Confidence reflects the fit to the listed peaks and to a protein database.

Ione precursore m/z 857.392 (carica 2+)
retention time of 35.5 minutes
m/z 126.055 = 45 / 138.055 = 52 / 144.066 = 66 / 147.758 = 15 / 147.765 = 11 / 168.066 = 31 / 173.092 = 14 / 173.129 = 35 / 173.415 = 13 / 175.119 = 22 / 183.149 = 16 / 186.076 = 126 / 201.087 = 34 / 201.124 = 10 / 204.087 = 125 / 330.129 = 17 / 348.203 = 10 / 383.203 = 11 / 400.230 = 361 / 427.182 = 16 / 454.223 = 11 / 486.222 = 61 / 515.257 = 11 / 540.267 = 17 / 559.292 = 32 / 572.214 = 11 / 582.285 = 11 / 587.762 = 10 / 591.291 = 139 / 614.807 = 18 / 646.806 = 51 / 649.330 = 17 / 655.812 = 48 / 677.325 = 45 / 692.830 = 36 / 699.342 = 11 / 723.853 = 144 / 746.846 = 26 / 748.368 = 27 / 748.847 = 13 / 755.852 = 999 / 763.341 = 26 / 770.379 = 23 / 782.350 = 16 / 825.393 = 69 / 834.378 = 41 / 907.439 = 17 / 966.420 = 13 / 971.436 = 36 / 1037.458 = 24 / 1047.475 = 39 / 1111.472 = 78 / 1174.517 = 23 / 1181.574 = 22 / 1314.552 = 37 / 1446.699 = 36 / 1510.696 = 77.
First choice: AEEPIHAT[HexNAc]M[Oxidation]DPQR
Conf.: highly likely, 90%
Could also be: n/a
Modifications: an N-acetylhexosamine on T8 and oxidation on M9
Theoretical neutral mass: 1712.7676 Da
Share of listed intensity explained: 24%
Bonds covered: 9 of 12
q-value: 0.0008
Organism: Homo sapiens
Annotation: a2 (173.092); y1 (175.119); b2 (201.087); b3 (330.129); int PIH (348.203); y3-NH3 (383.203); y3 (400.230); b4 (427.182); y4 (515.257); b5 (540.267); y8^2+ (587.762); a6 (649.330); b6 (677.325); y10^2+ (692.830); b7 (748.368); p-CH4SO^2+ (825.393); y6 (966.420); y7 (1037.458); y8 (1174.517); b10 (1314.552)

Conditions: This sample is of Homo sapiens origin. Sample conditions: strain: OVCAR-3; material: secretome (conditioned culture medium); genotype: COSMC knockout (SimpleCell); medium: RPMI 1640 with 10% fetal calf serum; health: ovarian cancer; extract: VVA lectin weak affinity chromatography Tn-glycopeptide enrichment. The proteins had been digested by trypsin. Fragmentation by HCD; spectra measured on Orbitrap Fusion.